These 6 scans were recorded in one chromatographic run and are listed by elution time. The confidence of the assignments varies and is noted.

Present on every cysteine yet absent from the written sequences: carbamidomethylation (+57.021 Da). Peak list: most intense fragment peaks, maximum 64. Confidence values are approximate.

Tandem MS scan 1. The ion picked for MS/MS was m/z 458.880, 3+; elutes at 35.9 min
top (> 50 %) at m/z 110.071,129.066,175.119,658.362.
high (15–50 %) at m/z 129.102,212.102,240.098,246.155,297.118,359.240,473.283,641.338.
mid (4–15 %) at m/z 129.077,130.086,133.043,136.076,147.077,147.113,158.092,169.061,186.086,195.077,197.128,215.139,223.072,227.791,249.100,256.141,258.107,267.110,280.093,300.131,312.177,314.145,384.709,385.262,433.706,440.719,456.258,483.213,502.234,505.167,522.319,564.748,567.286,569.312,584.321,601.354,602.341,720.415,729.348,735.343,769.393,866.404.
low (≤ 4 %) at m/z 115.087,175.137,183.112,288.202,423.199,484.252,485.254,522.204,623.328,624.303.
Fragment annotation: 110.071: H immonium | 175.119: y1 | 729.348: y6 | 215.139: a2 | 433.706: y7++ | 866.404: y7 | 569.312: y5 | 158.092: y1-NH3 | 133.043: C(cam) immonium | 312.177: y2 | 502.234: y8++
Best match: EIEHHCSGLHR - likely, 80%

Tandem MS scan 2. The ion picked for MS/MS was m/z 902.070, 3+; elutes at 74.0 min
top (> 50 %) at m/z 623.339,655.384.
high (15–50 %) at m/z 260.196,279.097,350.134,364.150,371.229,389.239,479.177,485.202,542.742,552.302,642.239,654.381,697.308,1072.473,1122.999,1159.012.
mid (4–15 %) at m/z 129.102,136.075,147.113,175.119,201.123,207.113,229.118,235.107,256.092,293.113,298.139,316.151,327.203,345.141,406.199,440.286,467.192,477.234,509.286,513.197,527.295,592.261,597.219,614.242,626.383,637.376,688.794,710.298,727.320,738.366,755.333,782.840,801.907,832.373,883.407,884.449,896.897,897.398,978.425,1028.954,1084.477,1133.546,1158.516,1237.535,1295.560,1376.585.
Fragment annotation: 1122.999: y19++ | 1072.473: y18++ | 1159.012: y20++ isotope | 542.742: y8++ | 697.308: y11++ | 136.075: Y immonium | 978.425: y16++ | 1028.954: y17++ | 1158.516: y20++ | 782.840: y13++ | 229.118: b2 | 897.398: y15++ isotope | 1084.477: y8 | 832.373: y14++ | 896.897: y15++ | 345.141: int DSAA | 316.151: b3 | 298.139: b3-H2O | 688.794: y11-NH3++ | 175.119: y1 | 1237.535: y22++ | 201.123: a2 | 1376.585: y11-NH3
Best match: IDSAATSTYEVGNPPDYRGQNCMR at M+2 - confident, 99%
Monoisotopic mass: 2701.1861 Da
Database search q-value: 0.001

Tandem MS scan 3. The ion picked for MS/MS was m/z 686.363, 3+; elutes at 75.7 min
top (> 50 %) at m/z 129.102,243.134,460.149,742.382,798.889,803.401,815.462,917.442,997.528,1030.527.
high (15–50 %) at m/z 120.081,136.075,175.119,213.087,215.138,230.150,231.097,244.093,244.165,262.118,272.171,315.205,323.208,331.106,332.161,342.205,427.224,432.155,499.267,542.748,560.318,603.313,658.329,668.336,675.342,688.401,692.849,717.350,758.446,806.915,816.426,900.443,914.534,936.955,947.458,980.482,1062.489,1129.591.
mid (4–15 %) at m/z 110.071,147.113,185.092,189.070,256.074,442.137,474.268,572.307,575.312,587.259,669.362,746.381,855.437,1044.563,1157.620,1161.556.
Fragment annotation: 742.382: y13++ | 717.350: y6 | 175.119: y1 | 1062.489: y9 | 213.087: b2-H2O | 816.426: y7 | 947.458: y8 | 231.097: b2 | 603.313: y5 | 427.224: b4-H2O | 474.268: y4 | 1161.556: y10
Best match: ETITKPPKVDMVNEEIGR at M+1 - confident, 99%
Monoisotopic mass: 2055.0670 Da
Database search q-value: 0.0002

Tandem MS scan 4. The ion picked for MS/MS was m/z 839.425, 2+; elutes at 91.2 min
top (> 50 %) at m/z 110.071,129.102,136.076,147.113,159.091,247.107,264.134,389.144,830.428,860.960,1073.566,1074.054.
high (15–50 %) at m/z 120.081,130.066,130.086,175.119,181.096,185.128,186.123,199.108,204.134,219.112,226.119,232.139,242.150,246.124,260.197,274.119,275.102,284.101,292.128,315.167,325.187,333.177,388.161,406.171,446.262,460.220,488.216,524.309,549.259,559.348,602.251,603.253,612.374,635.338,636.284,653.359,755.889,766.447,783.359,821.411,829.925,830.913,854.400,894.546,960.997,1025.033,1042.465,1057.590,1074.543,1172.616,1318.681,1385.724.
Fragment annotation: 136.076: Y immonium | 129.102: y1-H2O | 389.144: b3-NH3 | 147.113: y1 | 264.134: a2 | 830.428: parent-NH3++ | 1172.616: y9 | 130.086: y1-NH3 | 766.447: y6 | 260.197: y2 | 292.128: b2 | 1057.590: y8 | 274.119: b2-H2O | 275.102: b2-NH3 | 406.171: b3 | 524.309: y4 | 388.161: b3-H2O | 603.253: b5-H2O isotope | 1385.724: y11 | 653.359: y5 | 829.925: parent-H2O++ | 488.216: b4-NH3 | 602.251: b5-H2O | 635.338: y5-H2O
Best match: QYNVDYKLETYLK at M+1 - confident, 99%
Monoisotopic mass: 1675.8457 Da
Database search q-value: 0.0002

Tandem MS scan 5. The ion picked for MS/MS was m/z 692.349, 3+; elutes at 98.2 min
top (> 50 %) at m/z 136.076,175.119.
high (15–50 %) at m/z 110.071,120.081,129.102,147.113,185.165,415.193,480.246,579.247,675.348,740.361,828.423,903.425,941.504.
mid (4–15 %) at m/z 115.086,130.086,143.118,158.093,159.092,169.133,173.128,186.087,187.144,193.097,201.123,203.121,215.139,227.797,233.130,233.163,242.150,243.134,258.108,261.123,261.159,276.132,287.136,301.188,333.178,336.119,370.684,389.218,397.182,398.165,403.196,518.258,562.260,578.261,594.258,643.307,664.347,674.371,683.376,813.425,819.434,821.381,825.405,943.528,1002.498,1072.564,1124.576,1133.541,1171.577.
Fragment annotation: 136.076: Y immonium | 740.361: y6 | 120.081: F immonium | 129.102: y1-H2O | 903.425: y7 | 147.113: y1 | 480.246: y4 | 941.504: b9 | 828.423: b8 | 130.086: y1-NH3 | 1002.498: y8 | 643.307: y5 | 333.178: y3 | 594.258: int PYFGE | 242.150: int GAL | 370.684: y6++ | 1133.541: y9
Best match: IKQDSQGALMVYPYFGEK at M+1 - confident, 99%
Monoisotopic mass: 2073.0241 Da
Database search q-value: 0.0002

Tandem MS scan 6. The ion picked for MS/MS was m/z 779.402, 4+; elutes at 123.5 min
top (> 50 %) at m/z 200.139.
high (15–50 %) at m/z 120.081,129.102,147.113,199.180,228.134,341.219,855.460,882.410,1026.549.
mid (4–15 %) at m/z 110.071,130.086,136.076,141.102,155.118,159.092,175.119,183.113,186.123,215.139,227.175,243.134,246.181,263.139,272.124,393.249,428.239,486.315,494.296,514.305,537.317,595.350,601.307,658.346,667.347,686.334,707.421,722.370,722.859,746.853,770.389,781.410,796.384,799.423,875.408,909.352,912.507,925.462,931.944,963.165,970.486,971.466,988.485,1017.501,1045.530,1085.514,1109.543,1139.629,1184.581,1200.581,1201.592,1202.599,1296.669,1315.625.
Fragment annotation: nothing assigned
Best match: no peptide assigned

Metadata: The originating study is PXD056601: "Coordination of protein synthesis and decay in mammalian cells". In terms of species, the sample is from Mus musculus. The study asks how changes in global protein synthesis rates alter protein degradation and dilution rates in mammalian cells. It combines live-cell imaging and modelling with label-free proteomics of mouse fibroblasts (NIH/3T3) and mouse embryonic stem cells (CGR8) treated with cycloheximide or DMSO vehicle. Cleaved with trypsin. Spectra were recorded on Orbitrap Exploris 480 using HCD fragmentation.